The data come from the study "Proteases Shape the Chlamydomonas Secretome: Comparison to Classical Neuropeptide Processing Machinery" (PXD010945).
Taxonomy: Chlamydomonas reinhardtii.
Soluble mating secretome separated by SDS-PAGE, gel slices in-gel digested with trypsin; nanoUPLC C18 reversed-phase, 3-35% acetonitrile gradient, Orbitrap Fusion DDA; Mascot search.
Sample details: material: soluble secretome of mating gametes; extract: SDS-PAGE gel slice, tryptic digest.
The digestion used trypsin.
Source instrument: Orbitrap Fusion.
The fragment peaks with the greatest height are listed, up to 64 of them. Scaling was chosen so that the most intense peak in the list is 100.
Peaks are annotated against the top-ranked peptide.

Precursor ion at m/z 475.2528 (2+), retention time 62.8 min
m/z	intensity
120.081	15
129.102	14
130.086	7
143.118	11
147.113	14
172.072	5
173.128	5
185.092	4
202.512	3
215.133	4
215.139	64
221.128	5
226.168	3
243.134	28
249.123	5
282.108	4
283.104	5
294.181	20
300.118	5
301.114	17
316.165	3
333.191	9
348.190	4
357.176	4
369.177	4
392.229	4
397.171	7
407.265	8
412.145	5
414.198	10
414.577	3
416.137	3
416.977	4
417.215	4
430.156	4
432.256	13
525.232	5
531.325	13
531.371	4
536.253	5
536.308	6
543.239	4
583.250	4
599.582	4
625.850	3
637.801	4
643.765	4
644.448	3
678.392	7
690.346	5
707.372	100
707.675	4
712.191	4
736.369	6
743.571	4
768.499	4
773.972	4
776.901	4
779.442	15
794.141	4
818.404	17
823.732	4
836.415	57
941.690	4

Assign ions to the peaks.
y1 +K: 147.113
y2 +F: 294.181
y3 +L: 407.265
y4 +E: 536.308
y6 +GN: 707.372
y7 +E: 836.415
b2 +LE: 243.134
b4 +GN: 414.198
b5 +E: 543.239
y1-H2O: 129.102
y1-NH3: 130.086
y6-NH3: 690.346
y7-H2O: 818.404
b4-NH3: 397.171
b5-H2O: 525.232
a2: 215.139
internal GN: 172.072
internal EGN-H2O: 283.104
internal EGN: 301.114
internal NEL: 357.176
internal EGNE: 430.156
imm. F: 120.081

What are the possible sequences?
LEGNELFK
Confidence in the match: confident